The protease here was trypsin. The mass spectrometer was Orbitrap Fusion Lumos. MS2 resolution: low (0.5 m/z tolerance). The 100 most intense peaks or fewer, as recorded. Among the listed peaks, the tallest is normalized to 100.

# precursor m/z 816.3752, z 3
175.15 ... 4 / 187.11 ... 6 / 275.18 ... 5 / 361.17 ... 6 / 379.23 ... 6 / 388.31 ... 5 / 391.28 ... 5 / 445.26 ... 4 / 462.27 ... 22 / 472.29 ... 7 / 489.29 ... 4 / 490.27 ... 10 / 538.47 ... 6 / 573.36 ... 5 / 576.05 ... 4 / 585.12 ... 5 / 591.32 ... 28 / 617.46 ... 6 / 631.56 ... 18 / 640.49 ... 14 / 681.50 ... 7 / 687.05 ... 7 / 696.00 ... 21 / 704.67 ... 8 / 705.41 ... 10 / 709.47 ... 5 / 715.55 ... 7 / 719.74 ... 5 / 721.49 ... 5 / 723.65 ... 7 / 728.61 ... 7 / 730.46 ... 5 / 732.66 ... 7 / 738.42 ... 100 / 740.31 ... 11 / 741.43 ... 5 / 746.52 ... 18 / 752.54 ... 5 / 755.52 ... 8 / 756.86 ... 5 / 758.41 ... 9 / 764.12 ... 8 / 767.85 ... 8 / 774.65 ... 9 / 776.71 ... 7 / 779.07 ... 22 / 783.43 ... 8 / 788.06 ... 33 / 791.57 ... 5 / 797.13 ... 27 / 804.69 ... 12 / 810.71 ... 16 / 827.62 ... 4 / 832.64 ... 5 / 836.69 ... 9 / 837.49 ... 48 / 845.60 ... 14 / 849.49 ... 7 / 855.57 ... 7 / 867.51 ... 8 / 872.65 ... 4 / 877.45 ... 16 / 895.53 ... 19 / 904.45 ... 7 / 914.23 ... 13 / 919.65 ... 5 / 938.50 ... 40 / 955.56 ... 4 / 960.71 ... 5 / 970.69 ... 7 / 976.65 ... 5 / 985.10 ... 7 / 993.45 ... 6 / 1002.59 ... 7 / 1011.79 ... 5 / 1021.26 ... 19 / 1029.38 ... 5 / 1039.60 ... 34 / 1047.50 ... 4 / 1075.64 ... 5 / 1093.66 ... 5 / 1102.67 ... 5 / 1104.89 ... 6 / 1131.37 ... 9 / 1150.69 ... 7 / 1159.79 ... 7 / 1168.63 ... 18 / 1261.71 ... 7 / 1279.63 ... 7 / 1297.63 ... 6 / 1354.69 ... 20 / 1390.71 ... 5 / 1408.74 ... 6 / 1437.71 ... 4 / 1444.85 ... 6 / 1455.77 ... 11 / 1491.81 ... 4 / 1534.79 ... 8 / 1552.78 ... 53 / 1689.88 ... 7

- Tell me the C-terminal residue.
  Arginine (R).

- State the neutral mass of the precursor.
  It is 2446.104 Da, since (m/z − 1.00728) × 3 gives that value.

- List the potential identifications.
  EGGYTIHHPTGEETTVFEASER
Confidence: 0.99

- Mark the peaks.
  y1 175.15; y3 391.28; y4 462.27; y5 591.32; y6 738.42; y7 837.49; y8 938.50; y9 1039.60; y10 1168.63; y11 1297.63; y12 1354.69; y13 1455.77; y13^2 728.61; y14 1552.78; y15 1689.88; y15^2 845.60; y16^2 914.23; y17^2 970.69; y18^2 1021.26; y19^2 1102.67; y20^2 1131.37; y21^2 1159.79; b2 187.11; b7 758.41; b8 895.53; b12 1279.63; b13 1408.74; b13^2 704.67; b14^2 755.52; b16^2 855.57; b18^2 993.45; y4-NH3 445.26; y5-H2O 573.36; y13-H2O 1437.71; y14-H2O 1534.79; y15-H2O^2 836.69; b5-H2O 490.27; b7-H2O 740.31; b8-H2O 877.45; b10-H2O 1075.64; b12-H2O^2 631.56; b13-H2O 1390.71; b13-H2O^2 696.00; b14-H2O^2 746.52; b15-H2O^2 797.13; a7 730.46; a8 867.51; b12^2 or y11-H2O^2 640.49; parent-H2O^3 810.71; b7-H2O M+1 741.43

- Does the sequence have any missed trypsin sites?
  No, none.

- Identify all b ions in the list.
  b2, b7, b8, b12, b13, b14, b16 and b18.

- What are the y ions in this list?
  y1, y3, y4, y5, y6, y7, y8, y9, y10, y11, y12, y13, y14, y15, y16, y17, y18, y19, y20 and y21.